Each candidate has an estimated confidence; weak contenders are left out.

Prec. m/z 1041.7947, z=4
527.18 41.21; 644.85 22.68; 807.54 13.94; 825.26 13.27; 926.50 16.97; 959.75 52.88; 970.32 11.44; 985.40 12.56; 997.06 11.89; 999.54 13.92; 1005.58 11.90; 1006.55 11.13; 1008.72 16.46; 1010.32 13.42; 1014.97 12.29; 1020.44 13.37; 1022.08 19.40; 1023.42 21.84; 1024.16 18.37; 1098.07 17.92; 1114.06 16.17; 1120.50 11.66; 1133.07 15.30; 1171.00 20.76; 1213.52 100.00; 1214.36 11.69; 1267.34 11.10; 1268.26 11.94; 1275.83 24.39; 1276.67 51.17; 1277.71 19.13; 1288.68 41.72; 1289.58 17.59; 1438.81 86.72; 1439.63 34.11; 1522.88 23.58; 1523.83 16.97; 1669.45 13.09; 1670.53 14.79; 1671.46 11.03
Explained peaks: 1213.52: b33+++, 1438.81: b25++, 959.75: b25+++, 1288.68: y13+, 527.18: y5+, 1275.83: b22++ or y24++, 1522.88: b27++, 644.85: y13++, 1023.42: y10+, 1289.58: y13+ 13C, 1114.06: b30+++, 1133.07: b31+++, 1670.53: b30++, 807.54: b14++ or y16++, 825.26: y8+, 985.40: y19++, 1005.58: y10-H2O+, 1120.50: y11+, 1267.34: b22-H2O++ or y24-H2O++
Likeliest peptide: QLMEEAKEPAFPELKPNLEPMQPEVPAPVVGLQPPASR
Est. probability: 0.90
Competing matches: nothing close
Modified residues: none | Chemical formula: C187H299N47O56S2 | Calculated monoisotopic mass: 4163.1435 Da | Share of listed intensity explained: 60% | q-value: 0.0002 | Neutral mass: 4163.150 Da

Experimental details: The proteins had been digested by trypsin. These are CID spectra. Fragment m/z values are accurate only to about 0.5.